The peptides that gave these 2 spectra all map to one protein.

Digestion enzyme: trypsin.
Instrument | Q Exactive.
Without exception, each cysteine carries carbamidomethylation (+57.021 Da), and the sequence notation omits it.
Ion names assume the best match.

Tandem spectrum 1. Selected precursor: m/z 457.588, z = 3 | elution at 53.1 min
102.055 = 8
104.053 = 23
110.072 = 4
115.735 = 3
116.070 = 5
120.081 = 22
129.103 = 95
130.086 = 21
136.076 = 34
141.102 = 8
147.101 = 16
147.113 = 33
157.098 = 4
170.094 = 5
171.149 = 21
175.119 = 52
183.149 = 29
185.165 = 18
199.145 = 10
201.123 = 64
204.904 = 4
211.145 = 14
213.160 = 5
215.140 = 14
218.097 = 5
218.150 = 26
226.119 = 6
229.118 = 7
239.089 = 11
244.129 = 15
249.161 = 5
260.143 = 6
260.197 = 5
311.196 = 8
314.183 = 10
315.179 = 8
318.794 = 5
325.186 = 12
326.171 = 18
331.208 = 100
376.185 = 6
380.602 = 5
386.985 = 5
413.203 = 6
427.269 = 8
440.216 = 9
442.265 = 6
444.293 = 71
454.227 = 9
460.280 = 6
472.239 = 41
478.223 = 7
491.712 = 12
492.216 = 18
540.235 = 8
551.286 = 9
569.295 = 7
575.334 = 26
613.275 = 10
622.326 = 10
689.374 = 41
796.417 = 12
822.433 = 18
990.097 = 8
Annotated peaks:
104.053 imm M
129.103 internal-GV-CO
157.098 internal-GV
175.119 y1
183.149 internal-PL-CO
201.123 a2
211.145 internal-PL
229.118 b2
244.129 internal-KD
314.183 y3-NH3
325.186 internal-PLN
326.171 internal-DPL
331.208 y3
427.269 y4-NH3
440.216 internal-DPLN
444.293 y4
454.227 b4-H2O
472.239 b4
551.286 b5-H2O
569.295 b5
575.334 y5
689.374 y6
796.417 b7
Potential peptides:
* DIKDPLNMIGVR | 99%

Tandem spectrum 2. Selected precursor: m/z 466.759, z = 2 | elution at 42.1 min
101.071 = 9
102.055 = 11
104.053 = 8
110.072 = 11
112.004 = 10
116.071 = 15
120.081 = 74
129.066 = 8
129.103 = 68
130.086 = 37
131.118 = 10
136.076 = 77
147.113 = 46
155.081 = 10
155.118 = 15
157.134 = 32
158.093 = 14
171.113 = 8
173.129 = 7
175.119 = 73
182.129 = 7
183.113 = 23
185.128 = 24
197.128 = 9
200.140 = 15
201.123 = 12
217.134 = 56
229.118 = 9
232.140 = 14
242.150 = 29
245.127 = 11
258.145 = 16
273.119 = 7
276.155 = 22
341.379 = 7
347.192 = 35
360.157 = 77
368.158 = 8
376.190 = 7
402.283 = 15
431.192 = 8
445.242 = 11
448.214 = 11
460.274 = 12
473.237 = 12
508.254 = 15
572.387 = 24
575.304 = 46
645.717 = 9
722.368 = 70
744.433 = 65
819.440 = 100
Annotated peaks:
102.055 imm E
120.081 imm F
129.103 y1-H2O
130.086 y1-NH3
147.113 y1
258.145 y2-H2O
276.155 y2
347.192 y3
360.157 internal-PFD
445.242 a4
460.274 y4
473.237 b4
575.304 y5
722.368 y6
Potential peptides:
* IPFDIAEK | 99%

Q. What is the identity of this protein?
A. Cell division protein FtsA (sA, S6A1D9, Treponema pedis).

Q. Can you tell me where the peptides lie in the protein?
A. DIKDPLNMIGVR (148-159), IPFDIAEK (255-262).

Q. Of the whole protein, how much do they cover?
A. 5% of the sequence (20 out of 419 residues).